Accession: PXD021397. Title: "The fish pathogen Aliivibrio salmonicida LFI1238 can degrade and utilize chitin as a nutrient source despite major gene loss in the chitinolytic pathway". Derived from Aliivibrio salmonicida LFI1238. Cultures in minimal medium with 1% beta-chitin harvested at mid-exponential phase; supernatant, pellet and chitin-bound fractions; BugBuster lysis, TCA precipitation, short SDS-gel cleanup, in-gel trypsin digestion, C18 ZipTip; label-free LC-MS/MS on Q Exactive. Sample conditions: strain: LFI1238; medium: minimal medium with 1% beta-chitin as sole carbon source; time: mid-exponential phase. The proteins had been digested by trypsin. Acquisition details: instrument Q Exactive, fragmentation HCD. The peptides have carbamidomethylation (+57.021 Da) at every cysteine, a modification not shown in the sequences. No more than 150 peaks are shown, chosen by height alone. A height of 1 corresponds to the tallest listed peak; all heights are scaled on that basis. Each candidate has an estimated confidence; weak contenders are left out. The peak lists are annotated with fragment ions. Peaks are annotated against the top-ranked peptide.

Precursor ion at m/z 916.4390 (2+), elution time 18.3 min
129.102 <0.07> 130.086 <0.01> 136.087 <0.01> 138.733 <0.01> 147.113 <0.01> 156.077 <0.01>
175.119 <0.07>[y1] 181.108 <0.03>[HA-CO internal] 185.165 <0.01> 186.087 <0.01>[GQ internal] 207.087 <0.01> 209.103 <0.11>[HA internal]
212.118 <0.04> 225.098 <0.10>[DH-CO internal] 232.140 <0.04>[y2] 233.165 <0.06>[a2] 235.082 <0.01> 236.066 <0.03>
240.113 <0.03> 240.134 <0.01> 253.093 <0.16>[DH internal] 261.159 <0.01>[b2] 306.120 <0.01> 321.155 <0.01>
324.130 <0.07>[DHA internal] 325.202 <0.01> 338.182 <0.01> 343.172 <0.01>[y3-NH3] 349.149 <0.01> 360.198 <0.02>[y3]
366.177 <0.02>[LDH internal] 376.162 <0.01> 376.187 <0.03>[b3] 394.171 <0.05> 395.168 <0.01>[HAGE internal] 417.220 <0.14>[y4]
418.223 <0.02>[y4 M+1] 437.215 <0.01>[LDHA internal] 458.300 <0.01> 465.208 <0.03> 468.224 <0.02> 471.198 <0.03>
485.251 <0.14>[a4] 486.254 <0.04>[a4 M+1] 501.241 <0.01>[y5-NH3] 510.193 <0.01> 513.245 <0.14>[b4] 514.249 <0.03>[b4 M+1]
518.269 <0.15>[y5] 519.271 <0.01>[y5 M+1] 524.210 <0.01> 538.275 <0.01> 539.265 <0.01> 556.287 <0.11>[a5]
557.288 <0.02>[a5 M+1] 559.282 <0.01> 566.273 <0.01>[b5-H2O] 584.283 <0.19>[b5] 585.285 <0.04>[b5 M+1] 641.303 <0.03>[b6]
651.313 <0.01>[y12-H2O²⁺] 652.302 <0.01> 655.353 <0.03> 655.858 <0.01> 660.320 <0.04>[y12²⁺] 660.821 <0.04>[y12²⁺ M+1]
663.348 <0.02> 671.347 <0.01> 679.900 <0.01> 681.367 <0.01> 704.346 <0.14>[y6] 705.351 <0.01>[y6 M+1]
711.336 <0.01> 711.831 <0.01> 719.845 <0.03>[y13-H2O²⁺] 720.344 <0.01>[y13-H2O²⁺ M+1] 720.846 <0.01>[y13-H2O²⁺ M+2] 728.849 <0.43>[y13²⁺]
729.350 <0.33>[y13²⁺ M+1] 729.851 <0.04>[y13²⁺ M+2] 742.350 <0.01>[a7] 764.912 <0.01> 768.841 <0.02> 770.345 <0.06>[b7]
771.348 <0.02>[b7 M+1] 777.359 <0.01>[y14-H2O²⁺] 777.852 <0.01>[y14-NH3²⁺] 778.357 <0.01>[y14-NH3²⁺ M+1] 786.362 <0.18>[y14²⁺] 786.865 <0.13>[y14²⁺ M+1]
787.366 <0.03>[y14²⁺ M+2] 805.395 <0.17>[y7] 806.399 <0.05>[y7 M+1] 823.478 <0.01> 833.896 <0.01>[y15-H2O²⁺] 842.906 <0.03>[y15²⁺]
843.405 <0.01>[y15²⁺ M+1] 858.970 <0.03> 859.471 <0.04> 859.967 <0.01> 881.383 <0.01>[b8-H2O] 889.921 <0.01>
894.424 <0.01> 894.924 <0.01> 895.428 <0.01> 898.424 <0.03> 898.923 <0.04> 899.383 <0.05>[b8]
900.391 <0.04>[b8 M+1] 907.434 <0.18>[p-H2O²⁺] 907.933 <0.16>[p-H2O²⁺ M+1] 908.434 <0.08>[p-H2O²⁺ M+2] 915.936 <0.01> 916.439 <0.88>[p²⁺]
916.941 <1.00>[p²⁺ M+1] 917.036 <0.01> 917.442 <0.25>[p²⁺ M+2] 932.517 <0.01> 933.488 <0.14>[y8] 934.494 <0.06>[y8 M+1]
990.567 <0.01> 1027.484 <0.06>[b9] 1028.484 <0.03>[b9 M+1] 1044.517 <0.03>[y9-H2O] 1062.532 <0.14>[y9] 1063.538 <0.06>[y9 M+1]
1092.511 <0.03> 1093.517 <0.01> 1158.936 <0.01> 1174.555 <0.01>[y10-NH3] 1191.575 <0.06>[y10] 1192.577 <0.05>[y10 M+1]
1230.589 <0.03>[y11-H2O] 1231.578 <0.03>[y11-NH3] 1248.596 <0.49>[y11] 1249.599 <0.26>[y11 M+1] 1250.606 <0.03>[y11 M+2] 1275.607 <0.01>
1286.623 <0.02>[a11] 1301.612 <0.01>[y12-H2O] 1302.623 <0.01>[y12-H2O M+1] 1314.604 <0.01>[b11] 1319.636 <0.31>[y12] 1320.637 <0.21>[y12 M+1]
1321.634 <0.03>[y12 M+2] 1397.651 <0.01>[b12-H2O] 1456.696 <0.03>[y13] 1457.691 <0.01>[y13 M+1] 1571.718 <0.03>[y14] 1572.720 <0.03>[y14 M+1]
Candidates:
1. FLDHAGEEKTWTGQGR (0.99)
Chemical formula: C80H118N24O26 | Theoretical neutral mass: 1830.8649 Da | Mass error: -0.8 ppm | Source protein: DNA-binding protein (VSAL_I2145, B6EIG2) | Protein's organism: Aliivibrio salmonicida | Precursor neutral mass: 1830.863 Da